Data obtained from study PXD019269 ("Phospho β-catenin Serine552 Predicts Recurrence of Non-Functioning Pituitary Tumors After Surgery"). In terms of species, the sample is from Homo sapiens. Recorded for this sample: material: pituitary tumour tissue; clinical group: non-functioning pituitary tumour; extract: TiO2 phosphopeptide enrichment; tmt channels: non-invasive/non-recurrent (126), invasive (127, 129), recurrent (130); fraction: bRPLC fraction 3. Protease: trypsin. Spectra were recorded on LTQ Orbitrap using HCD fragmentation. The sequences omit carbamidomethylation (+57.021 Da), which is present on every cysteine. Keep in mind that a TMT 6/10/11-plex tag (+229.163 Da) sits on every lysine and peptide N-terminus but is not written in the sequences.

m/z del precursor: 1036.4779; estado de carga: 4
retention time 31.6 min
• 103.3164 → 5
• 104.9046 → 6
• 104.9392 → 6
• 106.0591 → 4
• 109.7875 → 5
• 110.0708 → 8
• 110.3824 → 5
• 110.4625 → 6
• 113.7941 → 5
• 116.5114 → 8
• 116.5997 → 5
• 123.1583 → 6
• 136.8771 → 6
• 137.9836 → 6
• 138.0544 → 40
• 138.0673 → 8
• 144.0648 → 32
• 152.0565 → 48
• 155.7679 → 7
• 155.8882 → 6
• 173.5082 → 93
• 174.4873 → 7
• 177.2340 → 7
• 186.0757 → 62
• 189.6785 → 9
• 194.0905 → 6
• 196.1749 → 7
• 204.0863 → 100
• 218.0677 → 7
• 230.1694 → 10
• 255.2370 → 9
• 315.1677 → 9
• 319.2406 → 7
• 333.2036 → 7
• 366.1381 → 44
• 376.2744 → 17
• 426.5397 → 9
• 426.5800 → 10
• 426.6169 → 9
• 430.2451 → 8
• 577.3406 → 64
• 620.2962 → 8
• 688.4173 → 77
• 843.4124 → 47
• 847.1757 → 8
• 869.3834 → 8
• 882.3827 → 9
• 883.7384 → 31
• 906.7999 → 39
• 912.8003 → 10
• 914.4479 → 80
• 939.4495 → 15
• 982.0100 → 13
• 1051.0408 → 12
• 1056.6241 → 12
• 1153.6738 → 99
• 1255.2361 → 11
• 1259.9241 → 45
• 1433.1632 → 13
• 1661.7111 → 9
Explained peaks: none
Interpretation: no peptide assigned
Neutral mass: 4141.882 Da